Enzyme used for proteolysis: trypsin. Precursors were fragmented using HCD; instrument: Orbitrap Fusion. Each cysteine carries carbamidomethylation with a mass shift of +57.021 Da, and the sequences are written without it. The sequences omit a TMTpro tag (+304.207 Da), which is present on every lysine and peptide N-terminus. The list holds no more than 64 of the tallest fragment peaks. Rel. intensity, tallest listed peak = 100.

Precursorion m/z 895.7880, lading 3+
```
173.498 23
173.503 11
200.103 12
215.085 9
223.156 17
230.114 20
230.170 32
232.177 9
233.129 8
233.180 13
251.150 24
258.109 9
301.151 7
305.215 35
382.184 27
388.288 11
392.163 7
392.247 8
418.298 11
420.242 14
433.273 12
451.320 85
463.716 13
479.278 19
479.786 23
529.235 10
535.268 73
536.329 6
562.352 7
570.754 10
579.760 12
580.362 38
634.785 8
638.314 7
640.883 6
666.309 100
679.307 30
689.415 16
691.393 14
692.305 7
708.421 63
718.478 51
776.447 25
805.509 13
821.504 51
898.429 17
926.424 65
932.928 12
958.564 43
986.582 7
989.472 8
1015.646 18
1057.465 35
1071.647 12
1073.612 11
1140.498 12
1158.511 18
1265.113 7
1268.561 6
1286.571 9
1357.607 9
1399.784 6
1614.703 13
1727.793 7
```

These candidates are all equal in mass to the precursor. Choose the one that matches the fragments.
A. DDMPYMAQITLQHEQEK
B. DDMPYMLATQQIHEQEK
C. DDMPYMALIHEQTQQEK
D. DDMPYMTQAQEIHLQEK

The peptide is DDMPYMTQAQEIHLQEK (D). Matched b and y fragment ions: 9 for A, 9 for B, 9 for C and 21 for D.

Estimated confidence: confident, 99%
Assigned peaks:
- internal QA, 200.103
- internal IH-CO, 223.156
- internal TQ, 230.114
- internal IH, 251.150
- internal QE, 258.109
- internal TQA, 301.151
- whole tag, 305.215
- internal MPY, 392.163
- a1, 392.247
- b1, 420.242
- y1, 451.320
- y5++, 479.786
- b2, 535.268
- y6++, 536.329
- y2-H2O, 562.352
- y2, 580.362
- a3, 638.314
- b3, 666.309
- y3-NH3, 691.393
- internal PYMTQA, 692.305
- y3, 708.421
- y4, 821.504
- a5, 898.429
- b5, 926.424
- b13++, 932.928
- y5, 958.564
- b14++, 989.472
- b6, 1057.465
- y6, 1071.647
- b7-H2O, 1140.498
- b7, 1158.511
- b8-H2O, 1268.561
- b8, 1286.571
- b9, 1357.607
- y9, 1399.784
- b11, 1614.703
- b12, 1727.793